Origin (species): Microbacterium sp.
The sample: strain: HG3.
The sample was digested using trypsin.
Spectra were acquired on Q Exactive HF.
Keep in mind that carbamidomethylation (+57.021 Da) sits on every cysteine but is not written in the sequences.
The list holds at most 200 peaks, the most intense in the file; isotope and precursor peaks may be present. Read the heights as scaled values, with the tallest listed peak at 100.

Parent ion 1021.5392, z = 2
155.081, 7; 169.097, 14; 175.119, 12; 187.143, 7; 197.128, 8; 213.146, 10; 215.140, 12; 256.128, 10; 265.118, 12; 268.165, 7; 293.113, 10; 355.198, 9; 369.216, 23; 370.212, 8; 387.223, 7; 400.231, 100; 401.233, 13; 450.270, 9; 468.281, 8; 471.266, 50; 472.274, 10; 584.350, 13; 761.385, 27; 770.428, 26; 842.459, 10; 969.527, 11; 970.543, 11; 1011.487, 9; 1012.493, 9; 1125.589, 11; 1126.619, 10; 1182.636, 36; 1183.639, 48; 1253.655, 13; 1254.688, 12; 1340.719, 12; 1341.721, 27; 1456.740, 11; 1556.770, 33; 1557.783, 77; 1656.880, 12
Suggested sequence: LTATVTDSAGGVQAWLAPGAR 99%
Residues whose order the peaks leave open: L1-T2, A3-T4, T6-D7, G10-V12, Q13-A14, P18-A20
Fragment matches:
155.081	PG internal
169.097	AP internal
175.119	y1
187.143	a2
197.128	b2-H2O
215.140	b2
268.165	b3-H2O
369.216	b4-H2O
387.223	b4
400.231	y4
401.233	y4 isotope
468.281	b5-H2O
471.266	y5
472.274	y5 isotope
584.350	y6
770.428	y7
969.527	y9
1182.636	y12
1183.639	y12 isotope
1253.655	y13
1340.719	y14
1556.770	y16